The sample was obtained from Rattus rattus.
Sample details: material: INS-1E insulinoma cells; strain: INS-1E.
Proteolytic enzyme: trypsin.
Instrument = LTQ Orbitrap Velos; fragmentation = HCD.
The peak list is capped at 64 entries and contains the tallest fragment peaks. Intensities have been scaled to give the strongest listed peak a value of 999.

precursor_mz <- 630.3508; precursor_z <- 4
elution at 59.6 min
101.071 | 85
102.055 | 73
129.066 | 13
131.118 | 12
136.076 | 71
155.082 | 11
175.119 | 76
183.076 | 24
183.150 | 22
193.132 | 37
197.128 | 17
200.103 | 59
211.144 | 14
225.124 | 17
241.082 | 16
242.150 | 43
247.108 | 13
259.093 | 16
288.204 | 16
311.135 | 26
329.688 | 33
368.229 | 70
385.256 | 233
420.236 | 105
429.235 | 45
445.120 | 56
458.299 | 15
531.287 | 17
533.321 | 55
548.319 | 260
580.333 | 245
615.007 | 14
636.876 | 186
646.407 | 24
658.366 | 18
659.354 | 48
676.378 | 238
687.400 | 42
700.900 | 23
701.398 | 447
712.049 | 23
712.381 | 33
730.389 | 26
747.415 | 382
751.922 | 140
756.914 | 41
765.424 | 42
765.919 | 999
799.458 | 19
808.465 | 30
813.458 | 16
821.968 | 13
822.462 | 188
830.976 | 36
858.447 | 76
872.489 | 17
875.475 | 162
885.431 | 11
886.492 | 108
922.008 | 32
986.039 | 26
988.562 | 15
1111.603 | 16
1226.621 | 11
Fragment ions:
ion	m/z
y1	175.119
y2	288.204
y3	385.256
y3^2	193.132
y4	548.319
y5	676.378
y6	747.415
y7	875.475
y8	988.562
b1	420.236
b2	533.321
b3	646.407
b5^2	458.299
b7^2	580.333
b8^2	636.876
b9^2	701.398
b10^2	765.919
b11^2	822.462
b12^2	886.492
b13^2	922.008
b14^2	986.039
y3-17	368.229
y4-17	531.287
y5-17	659.354
y6-17	730.389
y7-17	858.447
b10-18^2	756.914
b11-18^2	813.458
internal PI-28	183.150
internal QA	200.103
internal PI	211.144
internal EE-18	241.082
internal LQ	242.150
internal EE	259.093
Imm-Q	101.071
Imm-E	102.055
Imm-Y	136.076
Putative IDs:
1) [+304.2054]-DIILREDLEELQAQYPIR, 0.99
Elemental formula: C105[13C]7H184N29[15N]O35; Share of listed intensity explained: 86%; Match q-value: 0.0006; Protein match: NADH-cytochrome b5 reductase 1 (Cyb5r1, Q5EB81); Observed mass: 2517.374 Da